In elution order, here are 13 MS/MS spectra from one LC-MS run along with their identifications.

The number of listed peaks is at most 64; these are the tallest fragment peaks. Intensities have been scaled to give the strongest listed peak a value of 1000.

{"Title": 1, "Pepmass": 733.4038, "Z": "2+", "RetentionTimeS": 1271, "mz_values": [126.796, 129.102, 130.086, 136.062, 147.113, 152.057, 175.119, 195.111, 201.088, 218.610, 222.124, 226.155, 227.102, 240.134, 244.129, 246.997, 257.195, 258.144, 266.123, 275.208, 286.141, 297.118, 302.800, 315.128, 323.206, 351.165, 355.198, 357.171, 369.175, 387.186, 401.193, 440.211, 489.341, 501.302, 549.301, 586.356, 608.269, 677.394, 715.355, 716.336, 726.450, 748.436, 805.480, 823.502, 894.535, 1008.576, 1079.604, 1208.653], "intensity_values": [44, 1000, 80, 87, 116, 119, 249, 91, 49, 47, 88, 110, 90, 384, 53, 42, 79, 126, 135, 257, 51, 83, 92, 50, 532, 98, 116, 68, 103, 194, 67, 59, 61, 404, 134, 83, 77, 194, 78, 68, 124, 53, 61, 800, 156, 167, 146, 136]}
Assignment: EKEANAPPKPEKK
Match probability: 99%
Modifications: none; Elemental formula: C64H108N18O21; Precursor neutral mass: 1464.793 Da
Matched peaks: y1-H2O = 129.102, y1-NH3 = 130.086, y1 = 147.113, int(PP) = 195.111, int(EA) = 201.088, int(PK) = 226.155, int(PE) = 227.102, b2-H2O = 240.134, y2-H2O = 257.195, b2 = 258.144, y2 = 275.208, int(EAN-H2O) = 297.118, int(EAN) = 315.128, int(PPK) = 323.206, int(KPE) = 355.198, b3-H2O = 369.175, b3 = 387.186, b4-H2O = 440.211, y4 = 501.302, int(PPKPE) = 549.301, int(PPKPEK) = 677.394, y6 = 726.450, y7-H2O = 805.480, y7 = 823.502, y8 = 894.535, y9 = 1008.576, y10 = 1079.604, y11 = 1208.653

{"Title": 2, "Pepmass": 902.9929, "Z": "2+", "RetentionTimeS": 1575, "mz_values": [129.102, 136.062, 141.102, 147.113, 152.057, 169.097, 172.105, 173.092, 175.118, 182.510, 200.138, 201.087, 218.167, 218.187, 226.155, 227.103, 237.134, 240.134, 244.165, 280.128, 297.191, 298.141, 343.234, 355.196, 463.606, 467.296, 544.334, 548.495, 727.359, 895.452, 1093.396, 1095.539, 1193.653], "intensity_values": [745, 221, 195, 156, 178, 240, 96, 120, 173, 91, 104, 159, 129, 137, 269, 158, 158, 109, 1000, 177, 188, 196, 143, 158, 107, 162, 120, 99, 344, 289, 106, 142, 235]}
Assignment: EAPAPEKETAAPAKAVPK
Match probability: 90%
Modifications: none; Elemental formula: C80H133N21O26; Precursor neutral mass: 1803.971 Da
Matched peaks: y1-H2O = 129.102, y1 = 147.113, a2 = 173.092, b2 = 201.087, y2-H2O = 226.155, int(APA) = 240.134, y2 = 244.165, b3-H2O = 280.128, int(PAK) = 297.191, b3 = 298.141, y3 = 343.234, int(PEK) = 355.196, int(PAKAV) = 467.296, b11 = 1095.539

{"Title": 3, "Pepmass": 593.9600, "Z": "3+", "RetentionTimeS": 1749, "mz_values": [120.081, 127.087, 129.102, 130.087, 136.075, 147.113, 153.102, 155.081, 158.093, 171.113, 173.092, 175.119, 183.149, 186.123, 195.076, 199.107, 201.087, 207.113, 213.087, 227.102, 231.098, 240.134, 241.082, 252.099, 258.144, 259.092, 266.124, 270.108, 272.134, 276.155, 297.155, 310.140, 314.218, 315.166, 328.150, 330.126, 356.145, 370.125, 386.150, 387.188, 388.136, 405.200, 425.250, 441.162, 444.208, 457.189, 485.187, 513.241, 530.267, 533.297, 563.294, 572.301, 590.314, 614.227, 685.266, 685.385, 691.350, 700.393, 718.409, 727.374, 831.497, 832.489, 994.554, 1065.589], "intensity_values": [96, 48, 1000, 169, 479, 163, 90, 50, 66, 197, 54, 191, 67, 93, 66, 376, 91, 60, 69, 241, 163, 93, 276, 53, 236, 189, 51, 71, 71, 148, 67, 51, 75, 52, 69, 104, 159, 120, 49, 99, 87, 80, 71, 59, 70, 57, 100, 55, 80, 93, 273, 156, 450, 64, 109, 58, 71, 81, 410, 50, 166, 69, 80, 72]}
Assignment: TPEEEEAYIKGKEEK
Match probability: 99%
Modifications: none; Elemental formula: C77H122N18O30; Precursor neutral mass: 1778.858 Da
Matched peaks: y1-H2O = 129.102, y1-NH3 = 130.087, Imm-Y = 136.075, y1 = 147.113, a2 = 171.113, int(EA-CO) = 173.092, int(KG) = 186.123, b2 = 199.107, int(EA) = 201.087, int(PE) = 227.102, int(EE-CO) = 231.098, int(EE-H2O) = 241.082, y2-H2O = 258.144, int(EE) = 259.092, y2 = 276.155, int(GKE-H2O) = 297.155, b3-H2O = 310.140, int(KGK) = 314.218, int(GKE) = 315.166, b3 = 328.150, int(PEE) = 356.145, int(EEE-H2O) = 370.125, y3-H2O = 387.188, int(EEE) = 388.136, y3 = 405.200, int(GKEE) = 444.208, b4 = 457.189, int(PEEE) = 485.187, y4 = 533.297, y5-H2O = 572.301, y5 = 590.314, int(PEEEE) = 614.227, int(PEEEEA) = 685.266, y6-H2O = 700.393, y6 = 718.409, y7 = 831.497, y8 = 994.554, y9 = 1065.589

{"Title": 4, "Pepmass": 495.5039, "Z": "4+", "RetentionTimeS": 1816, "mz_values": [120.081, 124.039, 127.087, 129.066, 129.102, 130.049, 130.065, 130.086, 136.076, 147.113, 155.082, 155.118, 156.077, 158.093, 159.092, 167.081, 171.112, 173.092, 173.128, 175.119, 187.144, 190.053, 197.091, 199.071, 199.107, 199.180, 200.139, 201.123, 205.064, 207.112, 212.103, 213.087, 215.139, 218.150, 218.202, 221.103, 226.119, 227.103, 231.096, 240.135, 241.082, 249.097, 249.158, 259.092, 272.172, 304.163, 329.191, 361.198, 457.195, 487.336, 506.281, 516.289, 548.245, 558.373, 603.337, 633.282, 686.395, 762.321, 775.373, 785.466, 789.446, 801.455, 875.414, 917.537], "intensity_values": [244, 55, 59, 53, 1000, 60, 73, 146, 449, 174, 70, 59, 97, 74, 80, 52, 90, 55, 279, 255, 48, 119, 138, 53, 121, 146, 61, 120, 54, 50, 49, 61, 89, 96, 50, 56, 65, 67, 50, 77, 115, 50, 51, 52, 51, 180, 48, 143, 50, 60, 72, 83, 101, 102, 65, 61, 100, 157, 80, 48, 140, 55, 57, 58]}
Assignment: TPEEEEAYIKGKEEKAK
Match probability: 90%
Modifications: none; Elemental formula: C86H139N21O32; Precursor neutral mass: 1977.986 Da
Matched peaks: y1-H2O = 129.102, y1-NH3 = 130.086, Imm-Y = 136.076, y1 = 147.113, a2 = 171.112, b2 = 199.107, y2-H2O = 200.139, y2-NH3 = 201.123, y2 = 218.150, b4 = 457.195, y7 = 789.446, y8 = 917.537

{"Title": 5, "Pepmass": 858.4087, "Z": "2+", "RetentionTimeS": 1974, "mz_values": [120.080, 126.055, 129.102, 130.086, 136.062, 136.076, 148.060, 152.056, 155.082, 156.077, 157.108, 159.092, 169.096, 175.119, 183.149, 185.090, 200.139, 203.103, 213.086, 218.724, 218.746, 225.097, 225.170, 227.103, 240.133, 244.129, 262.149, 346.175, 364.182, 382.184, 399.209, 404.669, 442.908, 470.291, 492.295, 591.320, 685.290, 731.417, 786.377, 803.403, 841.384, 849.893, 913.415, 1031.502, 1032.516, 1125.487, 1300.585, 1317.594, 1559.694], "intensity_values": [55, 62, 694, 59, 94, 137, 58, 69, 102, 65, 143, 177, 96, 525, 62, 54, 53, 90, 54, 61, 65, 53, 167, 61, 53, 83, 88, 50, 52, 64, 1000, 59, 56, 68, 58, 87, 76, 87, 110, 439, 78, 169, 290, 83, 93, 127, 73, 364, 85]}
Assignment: RISYAPDVENGDHSR
Match probability: 99%
Modifications: none; Elemental formula: C71H110N24O26; Precursor neutral mass: 1714.803 Da
Matched peaks: Imm-Y = 136.076, y1-H2O = 157.108, int(AP) = 169.096, y1 = 175.119, int(PD-CO) = 185.090, int(PD) = 213.086, int(HS) = 225.097, y2 = 262.149, int(ISY-H2O) = 346.175, int(ISY) = 364.182, y3-NH3 = 382.184, y3 = 399.209, b5 = 591.320, y6 = 685.290, b7-NH3 = 786.377, b7 = 803.403, p-NH3++ = 849.893, y8 = 913.415, b9 = 1031.502, y10 = 1125.487, b12-NH3 = 1300.585, b12 = 1317.594, y14 = 1559.694

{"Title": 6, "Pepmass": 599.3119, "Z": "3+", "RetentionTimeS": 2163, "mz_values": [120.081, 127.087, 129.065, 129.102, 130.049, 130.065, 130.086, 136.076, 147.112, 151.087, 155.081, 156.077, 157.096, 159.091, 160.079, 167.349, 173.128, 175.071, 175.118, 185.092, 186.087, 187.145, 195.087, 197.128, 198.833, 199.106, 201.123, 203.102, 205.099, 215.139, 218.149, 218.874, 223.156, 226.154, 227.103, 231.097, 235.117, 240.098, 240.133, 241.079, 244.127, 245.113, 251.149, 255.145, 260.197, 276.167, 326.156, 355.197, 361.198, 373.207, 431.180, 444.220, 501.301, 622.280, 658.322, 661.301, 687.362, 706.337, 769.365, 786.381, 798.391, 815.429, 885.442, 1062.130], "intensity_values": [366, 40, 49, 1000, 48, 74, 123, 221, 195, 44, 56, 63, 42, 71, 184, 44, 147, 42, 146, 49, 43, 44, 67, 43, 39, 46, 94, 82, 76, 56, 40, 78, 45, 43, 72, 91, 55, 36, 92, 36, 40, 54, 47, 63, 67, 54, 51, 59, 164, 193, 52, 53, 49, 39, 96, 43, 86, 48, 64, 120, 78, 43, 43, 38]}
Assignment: KTEEAFFKQGEKPEK
Match probability: 90%
Modifications: none; Elemental formula: C81H126N20O26; Precursor neutral mass: 1794.914 Da
Matched peaks: Imm-F = 120.081, y1-H2O = 129.102, y1-NH3 = 130.086, y1 = 147.112, y3-H2O = 355.197, y3 = 373.207, y4 = 501.301, y6 = 687.362, b6 = 706.337, y7-NH3 = 798.391, y7 = 815.429

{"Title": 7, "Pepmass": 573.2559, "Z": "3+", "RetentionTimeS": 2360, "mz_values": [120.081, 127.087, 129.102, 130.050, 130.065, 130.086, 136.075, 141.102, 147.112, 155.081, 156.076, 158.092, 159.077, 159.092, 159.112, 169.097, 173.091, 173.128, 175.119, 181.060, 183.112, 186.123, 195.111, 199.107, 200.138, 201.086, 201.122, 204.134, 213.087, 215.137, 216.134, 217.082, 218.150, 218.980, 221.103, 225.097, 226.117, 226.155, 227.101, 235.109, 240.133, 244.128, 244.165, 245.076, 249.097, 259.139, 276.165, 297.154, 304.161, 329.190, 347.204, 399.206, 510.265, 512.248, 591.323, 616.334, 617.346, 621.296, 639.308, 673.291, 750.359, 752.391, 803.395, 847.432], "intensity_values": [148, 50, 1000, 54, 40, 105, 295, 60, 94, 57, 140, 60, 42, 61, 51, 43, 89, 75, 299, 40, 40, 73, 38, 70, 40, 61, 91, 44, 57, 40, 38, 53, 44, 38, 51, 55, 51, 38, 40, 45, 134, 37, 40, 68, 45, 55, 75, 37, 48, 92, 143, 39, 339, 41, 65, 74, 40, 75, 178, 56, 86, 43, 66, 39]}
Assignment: EKYADDEDLEYATR
Match probability: 90%
Modifications: none; Elemental formula: C73H108N18O30; Precursor neutral mass: 1716.746 Da
Matched peaks: Imm-Y = 136.075, y1-NH3 = 158.092, y1 = 175.119, b2-H2O = 240.133, y2-NH3 = 259.139, y2 = 276.165, y3-H2O = 329.190, y3 = 347.204, y4 = 510.265, y5-H2O = 621.296, y5 = 639.308, y6 = 752.391

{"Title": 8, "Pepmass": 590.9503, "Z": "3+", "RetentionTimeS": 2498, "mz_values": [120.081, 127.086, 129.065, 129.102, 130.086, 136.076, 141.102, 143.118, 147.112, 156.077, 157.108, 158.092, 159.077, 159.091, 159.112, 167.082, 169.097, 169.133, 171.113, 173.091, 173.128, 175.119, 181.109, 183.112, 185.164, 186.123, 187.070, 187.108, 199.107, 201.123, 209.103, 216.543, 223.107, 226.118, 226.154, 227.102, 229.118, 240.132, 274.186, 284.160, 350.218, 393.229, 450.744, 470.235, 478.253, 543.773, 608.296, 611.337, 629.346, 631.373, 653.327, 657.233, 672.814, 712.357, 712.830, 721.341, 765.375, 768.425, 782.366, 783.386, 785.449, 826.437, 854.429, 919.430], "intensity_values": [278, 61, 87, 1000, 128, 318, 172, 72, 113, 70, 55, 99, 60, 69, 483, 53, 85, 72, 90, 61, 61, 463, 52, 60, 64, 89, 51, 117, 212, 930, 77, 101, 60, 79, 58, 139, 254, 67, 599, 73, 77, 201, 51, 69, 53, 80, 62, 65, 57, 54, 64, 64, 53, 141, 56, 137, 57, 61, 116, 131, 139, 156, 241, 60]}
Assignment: DLTPEEGEDHFAVRR
Match probability: 99%
Modifications: none; Elemental formula: C75H115N23O27; From protein: Acylphosphatase (IFM60648_05711, A0ABQ1AEP8); Precursor neutral mass: 1769.829 Da
Matched peaks: Imm-F = 120.081, y1-H2O = 157.108, y1-NH3 = 158.092, y1 = 175.119, a2 = 201.123, b2 = 229.118, y6++ = 393.229, y7++ = 450.744, y9++ = 543.773, y10++ = 608.296, y5-NH3 = 631.373, int(PEEGED) = 657.233, y11++ = 672.814, y12-NH3++ = 712.830, y12++ = 721.341, y6-NH3 = 768.425, y6 = 785.449

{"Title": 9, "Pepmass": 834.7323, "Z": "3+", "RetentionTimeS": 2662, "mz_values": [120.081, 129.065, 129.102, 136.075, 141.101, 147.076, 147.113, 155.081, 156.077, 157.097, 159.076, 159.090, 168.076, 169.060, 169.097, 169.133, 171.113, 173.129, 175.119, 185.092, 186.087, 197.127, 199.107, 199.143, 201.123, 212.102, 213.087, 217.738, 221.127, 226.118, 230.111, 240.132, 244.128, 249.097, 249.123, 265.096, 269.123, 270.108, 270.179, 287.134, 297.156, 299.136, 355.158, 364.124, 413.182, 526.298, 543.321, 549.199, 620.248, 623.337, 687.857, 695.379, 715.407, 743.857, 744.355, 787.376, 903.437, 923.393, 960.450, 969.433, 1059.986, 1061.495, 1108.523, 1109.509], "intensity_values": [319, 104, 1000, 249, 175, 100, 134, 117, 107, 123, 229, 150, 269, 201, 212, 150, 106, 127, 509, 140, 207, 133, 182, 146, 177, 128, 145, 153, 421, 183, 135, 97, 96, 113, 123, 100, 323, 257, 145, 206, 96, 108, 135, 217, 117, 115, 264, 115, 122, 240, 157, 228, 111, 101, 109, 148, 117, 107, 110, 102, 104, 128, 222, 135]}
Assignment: QGTPSNNWNEEPNRYTAPALSR
Match probability: 90%
Modifications: none; Elemental formula: C106H160N34O37; Precursor neutral mass: 2501.175 Da
Matched peaks: Imm-Y = 136.075, Imm-W = 159.090, b2-H2O = 168.076, b2-NH3 = 169.060, y1 = 175.119, b2 = 186.087, int(APA) = 240.132, b3-H2O = 269.123, b3-NH3 = 270.108, b3 = 287.134, int(PSN) = 299.136, y5-NH3 = 526.298, y5 = 543.321, y11++ = 623.337, y12++ = 687.857, y7 = 715.407, y19++ = 1108.523

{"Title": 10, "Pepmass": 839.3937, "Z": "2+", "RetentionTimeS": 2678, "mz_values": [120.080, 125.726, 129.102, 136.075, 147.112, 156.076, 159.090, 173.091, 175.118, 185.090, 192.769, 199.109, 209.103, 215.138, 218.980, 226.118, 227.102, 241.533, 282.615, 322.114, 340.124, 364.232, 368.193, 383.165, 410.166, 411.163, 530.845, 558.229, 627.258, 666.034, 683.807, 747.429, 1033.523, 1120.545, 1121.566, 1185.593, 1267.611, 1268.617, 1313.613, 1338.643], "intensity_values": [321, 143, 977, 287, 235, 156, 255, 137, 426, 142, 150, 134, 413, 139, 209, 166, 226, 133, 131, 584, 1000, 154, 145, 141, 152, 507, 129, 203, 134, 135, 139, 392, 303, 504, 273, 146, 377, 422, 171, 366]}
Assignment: SDHAFSGNDSLATLSR
Match probability: 90%
Modifications: none; Elemental formula: C69H108N22O27; From protein: 6-phosphogluconolactonase (ALT_4358, A0AAN5YU54); Precursor neutral mass: 1676.773 Da
Matched peaks: Imm-F = 120.080, int(AT) = 173.091, y1 = 175.118, int(HA) = 209.103, int(TL) = 215.138, b3-H2O = 322.114, b3 = 340.124, a4 = 383.165, b4 = 411.163, b5 = 558.229, b6-H2O = 627.258, y7 = 747.429, y10 = 1033.523, y11 = 1120.545, y12 = 1267.611, y12 isotope = 1268.617, y13 = 1338.643

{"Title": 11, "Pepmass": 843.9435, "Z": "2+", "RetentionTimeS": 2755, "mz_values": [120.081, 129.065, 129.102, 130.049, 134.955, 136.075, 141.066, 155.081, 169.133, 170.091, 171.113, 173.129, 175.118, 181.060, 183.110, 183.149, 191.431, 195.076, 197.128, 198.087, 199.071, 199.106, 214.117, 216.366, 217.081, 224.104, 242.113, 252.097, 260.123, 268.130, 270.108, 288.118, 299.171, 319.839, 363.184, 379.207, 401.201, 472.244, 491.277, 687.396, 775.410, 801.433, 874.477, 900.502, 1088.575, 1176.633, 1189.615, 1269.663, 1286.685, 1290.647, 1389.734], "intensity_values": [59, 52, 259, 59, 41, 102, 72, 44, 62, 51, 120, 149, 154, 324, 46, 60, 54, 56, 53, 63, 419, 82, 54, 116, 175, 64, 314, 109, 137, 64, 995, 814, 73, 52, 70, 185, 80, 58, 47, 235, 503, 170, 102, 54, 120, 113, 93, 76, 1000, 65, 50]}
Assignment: (+42.01)-SSAIPTSTVNPVKGMR
Match probability: 99%
Modifications: acetylation on the N-terminus; Elemental formula: C71H123N21O24S; From protein: rRNA-processing protein (ALT_9386, A0AAN4TFJ5); Precursor neutral mass: 1685.872 Da
Matched peaks: b1 = 130.049, int(PV-CO) = 169.133, int(PT-CO) = 171.113, y1 = 175.118, int(PV) = 197.128, b2-H2O = 199.071, int(PT) = 199.106, int(VN) = 214.117, b2 = 217.081, a3 = 260.123, b3-H2O = 270.108, b3 = 288.118, y3 = 363.184, b4 = 401.201, y4 = 491.277, y6 = 687.396, y7 = 801.433, y8 = 900.502, y10 = 1088.575, y12-NH3 = 1269.663, y12 = 1286.685

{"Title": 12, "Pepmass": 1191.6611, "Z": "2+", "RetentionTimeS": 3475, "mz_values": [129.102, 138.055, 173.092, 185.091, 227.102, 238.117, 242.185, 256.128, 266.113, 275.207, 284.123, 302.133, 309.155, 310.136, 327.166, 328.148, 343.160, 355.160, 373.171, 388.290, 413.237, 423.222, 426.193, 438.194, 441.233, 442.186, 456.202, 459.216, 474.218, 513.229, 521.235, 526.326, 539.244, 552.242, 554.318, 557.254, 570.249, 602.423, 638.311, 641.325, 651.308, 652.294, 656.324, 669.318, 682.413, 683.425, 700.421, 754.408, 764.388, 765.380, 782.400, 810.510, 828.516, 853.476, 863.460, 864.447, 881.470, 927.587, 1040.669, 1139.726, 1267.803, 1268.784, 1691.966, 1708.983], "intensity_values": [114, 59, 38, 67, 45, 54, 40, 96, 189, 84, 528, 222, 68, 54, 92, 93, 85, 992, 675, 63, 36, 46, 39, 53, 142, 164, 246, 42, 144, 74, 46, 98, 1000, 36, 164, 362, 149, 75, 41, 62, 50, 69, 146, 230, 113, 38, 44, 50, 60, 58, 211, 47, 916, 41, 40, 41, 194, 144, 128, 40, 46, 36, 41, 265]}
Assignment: (+42.01)-ASTATTVPTQDQVLVPETLLKK
Match probability: 99%
Modifications: acetylation on the N-terminus; Elemental formula: C105H180N26O36; Precursor neutral mass: 2381.308 Da
Matched peaks: y1-H2O = 129.102, a2 = 173.092, int(PE) = 227.102, int(LK) = 242.185, y2 = 275.207, b3-H2O = 284.123, b3 = 302.133, int(PTQ-H2O) = 309.155, int(PET-H2O) = 310.136, int(PTQ) = 327.166, int(PET) = 328.148, int(DQV) = 343.160, b4-H2O = 355.160, b4 = 373.171, y3 = 388.290, int(PETL) = 441.233, b5-H2O = 456.202, b5 = 474.218, int(PETLL) = 554.318, b6-H2O = 557.254, int(PTQDQ) = 570.249, y5 = 602.423, b7-H2O = 656.324, int(PTQDQV) = 669.318, int(PETLLK) = 682.413, y7-H2O = 810.510, y7 = 828.516, y8 = 927.587, y9 = 1040.669, y10 = 1139.726, y11 = 1267.803, y15-NH3 = 1691.966, y15 = 1708.983

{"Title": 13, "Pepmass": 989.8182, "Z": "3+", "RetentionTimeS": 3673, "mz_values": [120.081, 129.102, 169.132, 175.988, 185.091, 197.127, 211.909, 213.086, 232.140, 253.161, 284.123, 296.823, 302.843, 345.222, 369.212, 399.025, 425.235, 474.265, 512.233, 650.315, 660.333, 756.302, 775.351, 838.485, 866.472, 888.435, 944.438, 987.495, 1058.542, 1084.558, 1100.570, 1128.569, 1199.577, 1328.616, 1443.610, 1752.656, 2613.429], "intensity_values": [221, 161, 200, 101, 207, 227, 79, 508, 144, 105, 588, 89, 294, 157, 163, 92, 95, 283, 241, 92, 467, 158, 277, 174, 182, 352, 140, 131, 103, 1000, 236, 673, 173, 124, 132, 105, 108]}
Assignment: FDLRNPSNLAPDALDEDPVLDADEIGR
Match probability: 90%
Modifications: none; Elemental formula: C127H199N35O47; Precursor neutral mass: 2966.433 Da
Matched peaks: Imm-F = 120.081, int(PV-CO) = 169.132, int(PS) = 185.091, int(PV) = 197.127, int(PD) = 213.086, y2 = 232.140, int(APD) = 284.123, y3 = 345.222, int(DPVL) = 425.235, y4 = 474.265, int(PDALD) = 512.233, y6 = 660.333, y7 = 775.351, y8 = 888.435, b8 = 944.438, y9 = 987.495, y10 = 1084.558, a10 = 1100.570, b10 = 1128.569, y11 = 1199.577, y12 = 1328.616

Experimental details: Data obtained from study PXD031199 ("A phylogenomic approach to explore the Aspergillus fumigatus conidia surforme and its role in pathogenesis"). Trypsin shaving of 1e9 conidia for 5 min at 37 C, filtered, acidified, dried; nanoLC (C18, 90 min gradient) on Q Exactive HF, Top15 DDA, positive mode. Sample details: material: conidial surface peptides (trypsin shaving); medium: potato dextrose agar. Digestion of the proteins employed trypsin. These spectra were measured on Q Exactive HF.